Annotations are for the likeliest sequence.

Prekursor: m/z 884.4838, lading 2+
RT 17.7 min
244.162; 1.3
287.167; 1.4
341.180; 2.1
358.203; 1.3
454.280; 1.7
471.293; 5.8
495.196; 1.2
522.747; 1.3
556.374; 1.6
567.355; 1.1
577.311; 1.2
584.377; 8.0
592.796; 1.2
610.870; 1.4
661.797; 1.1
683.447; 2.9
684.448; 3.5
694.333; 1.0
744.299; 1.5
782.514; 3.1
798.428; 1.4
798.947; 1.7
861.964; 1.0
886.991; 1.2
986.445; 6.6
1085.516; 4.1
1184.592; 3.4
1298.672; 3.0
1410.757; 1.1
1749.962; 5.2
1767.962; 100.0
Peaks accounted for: {"244.162": "y2+", "341.180": "b3-NH3+", "358.203": "b3+", "471.293": "b4+", "567.355": "b5-NH3+", "584.377": "b5+", "592.796": "y12++", "683.447": "b6+", "782.514": "b7+", "798.428": "y15++", "986.445": "y10+", "1085.516": "y11+", "1184.592": "y12+", "1410.757": "y14+", "1767.962": "p+"}
Leading candidate: ATK[Carbamidomethyl]IIVVGHTDTSGSPK
Certainty: 35%
Other candidates: something else 65%

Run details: The sample derives from Caulobacter vibrioides NA1000. Recorded for this sample: strain: NA1000; medium: PYE. Digestion enzyme: trypsin. Instrument: timsTOF Pro.